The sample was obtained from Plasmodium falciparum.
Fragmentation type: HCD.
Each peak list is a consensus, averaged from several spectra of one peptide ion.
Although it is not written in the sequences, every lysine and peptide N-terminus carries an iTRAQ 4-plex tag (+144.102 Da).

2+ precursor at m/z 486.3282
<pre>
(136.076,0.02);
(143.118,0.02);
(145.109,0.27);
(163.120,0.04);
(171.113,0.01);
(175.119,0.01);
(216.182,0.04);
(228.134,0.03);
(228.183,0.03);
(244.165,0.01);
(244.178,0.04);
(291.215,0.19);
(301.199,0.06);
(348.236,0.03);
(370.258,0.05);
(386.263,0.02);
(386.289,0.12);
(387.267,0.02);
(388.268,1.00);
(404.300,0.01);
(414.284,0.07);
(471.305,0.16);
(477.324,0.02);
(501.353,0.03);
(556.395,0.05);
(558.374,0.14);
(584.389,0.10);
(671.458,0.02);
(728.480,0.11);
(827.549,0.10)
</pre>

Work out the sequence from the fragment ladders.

The precursor, m/z 486.3282 with charge state 2+, has neutral mass 970.642 Da.

y ladder as read from the C-terminus, with water plus a proton (19.018) as the base:
y1 291.215: +272.197 = K(+144.10)
y2 388.268: +97.053 = P
y3 501.353: +113.085 = L/I
y4 558.374: +57.021 = G
y5 671.458: +113.084 = L/I
y6 728.480: +57.022 = G
Delta (MH+ - last y): 243.17 = V with the terminal +144.10

Reading from the N-terminal end, the b series starts at a proton (1.007):
b1 244.178: +243.171 = V with the terminal +144.10
b2 301.199: +57.021 = G
b3 414.284: +113.085 = L/I
b4 471.305: +57.021 = G
b5 584.389: +113.084 = L/I
End of the b ladder to MH+ - H2O: 369.25 = perhaps K(+144.10) + P (order unknown)

The match is VGIGLPK (calculated mass 970.642 Da). The ladders do not distinguish L from I.

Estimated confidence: 99%
Identified fragments:
mz,ion
143.118,internal GI-CO
145.109,whole tag
171.113,internal GI
216.182,a(1)
228.134,internal GIG
244.178,b(1)
291.215,y(1)
301.199,b(2)
370.258,y(2)-H2O
386.289,a(3)
388.268,y(2)
414.284,b(3)
471.305,b(4)
477.324,precursor-H2O++
501.353,y(3)
556.395,a(5)
558.374,y(4)
584.389,b(5)
671.458,y(5)
728.480,y(6)